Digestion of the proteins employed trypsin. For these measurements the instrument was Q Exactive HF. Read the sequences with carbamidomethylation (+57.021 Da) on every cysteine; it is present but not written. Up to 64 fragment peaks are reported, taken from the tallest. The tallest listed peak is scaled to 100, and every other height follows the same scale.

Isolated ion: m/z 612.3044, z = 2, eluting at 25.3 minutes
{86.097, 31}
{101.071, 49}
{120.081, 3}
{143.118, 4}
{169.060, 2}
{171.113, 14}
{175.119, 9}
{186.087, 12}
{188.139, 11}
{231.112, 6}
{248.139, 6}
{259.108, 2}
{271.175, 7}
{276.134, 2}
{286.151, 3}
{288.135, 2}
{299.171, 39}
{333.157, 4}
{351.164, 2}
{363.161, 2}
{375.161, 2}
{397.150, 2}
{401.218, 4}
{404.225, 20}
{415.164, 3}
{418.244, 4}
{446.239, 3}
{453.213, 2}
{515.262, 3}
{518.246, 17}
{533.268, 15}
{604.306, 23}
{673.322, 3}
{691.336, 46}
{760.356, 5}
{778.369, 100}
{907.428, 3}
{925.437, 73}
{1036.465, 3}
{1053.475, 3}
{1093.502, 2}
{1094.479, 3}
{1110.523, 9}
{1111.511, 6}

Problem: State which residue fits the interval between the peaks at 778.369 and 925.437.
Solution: The spacing comes out at 147.068. That corresponds to phenylalanine (F), residue mass 147.068.

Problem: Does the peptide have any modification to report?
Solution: None.

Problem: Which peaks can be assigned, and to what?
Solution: 175.119 = y1 +R, 404.225 = y3 +TQ, 604.306 = y5 +AE, 778.369 = y7 +SS, 925.437 = y8 +F, 1110.523 = y10 +GQ, 171.113 = b2 +LG, 299.171 = b3 +Q, 446.239 = b4 +F, 533.268 = b5 +S, 691.336 = b7 +SA, 286.151 = y2-NH3, 760.356 = y7-H2O, 907.428 = y8-H2O, 1036.465 = y9-NH3, 518.246 = y9-H2O++, 1093.502 = y10-NH3, 515.262 = b5-H2O, 673.322 = b7-H2O, 143.118 = a2, 271.175 = a3, 418.244 = a4, 186.087 = internal GQ, 248.139 = internal QF-CO, 276.134 = internal QF, 333.157 = internal GQF, 86.097 = imm(L/I), 101.071 = imm(Q), 120.081 = imm(F)

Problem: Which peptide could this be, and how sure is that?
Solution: LGQFSSAETQR
Estimated confidence: 99%